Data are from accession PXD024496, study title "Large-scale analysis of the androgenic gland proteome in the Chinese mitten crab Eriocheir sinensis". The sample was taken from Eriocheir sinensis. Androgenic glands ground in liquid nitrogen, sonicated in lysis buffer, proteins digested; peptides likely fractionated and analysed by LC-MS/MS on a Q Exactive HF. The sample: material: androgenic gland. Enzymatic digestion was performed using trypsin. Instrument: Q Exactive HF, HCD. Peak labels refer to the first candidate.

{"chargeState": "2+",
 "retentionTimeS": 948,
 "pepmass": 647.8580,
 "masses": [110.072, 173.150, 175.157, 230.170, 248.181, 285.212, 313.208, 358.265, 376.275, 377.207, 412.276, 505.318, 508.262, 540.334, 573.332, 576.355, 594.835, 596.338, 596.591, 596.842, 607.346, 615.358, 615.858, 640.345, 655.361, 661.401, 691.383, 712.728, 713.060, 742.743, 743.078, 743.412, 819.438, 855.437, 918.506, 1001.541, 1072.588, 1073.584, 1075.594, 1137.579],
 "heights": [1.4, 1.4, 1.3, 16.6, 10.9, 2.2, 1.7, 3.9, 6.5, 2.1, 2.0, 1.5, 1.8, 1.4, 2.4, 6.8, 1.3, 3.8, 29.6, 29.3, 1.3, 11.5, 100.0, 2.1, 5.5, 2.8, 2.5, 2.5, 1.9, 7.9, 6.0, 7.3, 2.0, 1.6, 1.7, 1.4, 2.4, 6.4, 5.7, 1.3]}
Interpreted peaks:
ion	m/z
y(1)	376.275
y(2)	505.318
y(3)	576.355
y(4)	691.383
y(5)	819.438
y(6)	918.506
b(1)	377.207
y(1)-H2O	358.265
b(2)-CH4SO	412.276
b(3)-CH4SO	540.334
b(4)-CH4SO	655.361
b(6)-CH4SO	855.437
precursor-CH4SO^2	615.858
whole tag	230.170
Peptide candidates:
1. (+229.16)-M(+15.99)VQDAEK(+229.16) | probable, 90%
PTMs: a TMT 6/10/11-plex tag on the N-terminus, oxidation on M1 and a TMT 6/10/11-plex tag on K7; Formula: C49[13C]8H97N11[15N]2O18S; Precursor mass error: +0.8 ppm; Intensity explained: 51%; Backbone bonds with an ion: 6 of 6; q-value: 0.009; Order not shown by the fragments: none